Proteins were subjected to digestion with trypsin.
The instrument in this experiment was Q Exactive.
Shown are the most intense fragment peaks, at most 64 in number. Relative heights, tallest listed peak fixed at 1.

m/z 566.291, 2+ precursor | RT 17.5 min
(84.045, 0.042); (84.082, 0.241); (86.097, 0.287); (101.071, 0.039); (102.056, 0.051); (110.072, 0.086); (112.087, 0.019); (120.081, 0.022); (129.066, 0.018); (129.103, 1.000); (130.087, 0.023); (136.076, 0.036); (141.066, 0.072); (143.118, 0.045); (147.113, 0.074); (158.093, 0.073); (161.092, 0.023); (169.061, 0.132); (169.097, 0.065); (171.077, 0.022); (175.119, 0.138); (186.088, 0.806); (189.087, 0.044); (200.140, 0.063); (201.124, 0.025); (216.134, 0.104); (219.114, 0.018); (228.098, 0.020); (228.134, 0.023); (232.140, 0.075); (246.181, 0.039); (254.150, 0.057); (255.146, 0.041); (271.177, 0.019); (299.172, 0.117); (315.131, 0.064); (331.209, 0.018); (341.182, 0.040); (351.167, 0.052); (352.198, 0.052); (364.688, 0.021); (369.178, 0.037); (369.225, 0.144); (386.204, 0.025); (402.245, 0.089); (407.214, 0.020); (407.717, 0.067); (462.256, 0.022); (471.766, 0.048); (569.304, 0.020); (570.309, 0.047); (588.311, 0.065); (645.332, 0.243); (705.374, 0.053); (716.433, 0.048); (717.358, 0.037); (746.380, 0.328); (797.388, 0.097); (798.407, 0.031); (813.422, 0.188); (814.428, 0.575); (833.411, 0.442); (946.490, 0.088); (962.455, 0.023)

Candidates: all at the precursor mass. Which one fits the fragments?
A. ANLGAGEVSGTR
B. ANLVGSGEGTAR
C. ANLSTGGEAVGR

ANLSTGGEAVGR (C). Count the b and y ions that match: 5 for A, 5 for B and 12 for C.

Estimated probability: 99%
Peak labels: b2 = 186.088; y9 = 833.411; y8 = 746.380; imm. L/I = 86.097; y7 = 645.332; y1 = 175.119; b2-NH3 = 169.061; b3 = 299.172; y4 = 402.245; y10 = 946.490; y2 = 232.140; a2 = 158.093; y6 = 588.311; GGEA internal = 315.131; NL-CO internal = 200.140; imm. E = 102.056; ST internal = 189.087; imm. E-H2O = 84.045; b4-NH3 = 369.178; b4 = 386.204; LS internal = 201.124; NL internal = 228.134; ST-CO internal = 161.092; ST-H2O internal = 171.077; y8-H2O²⁺ = 364.688; imm. R-NH3 = 112.087; a3 = 271.177; y3 = 331.209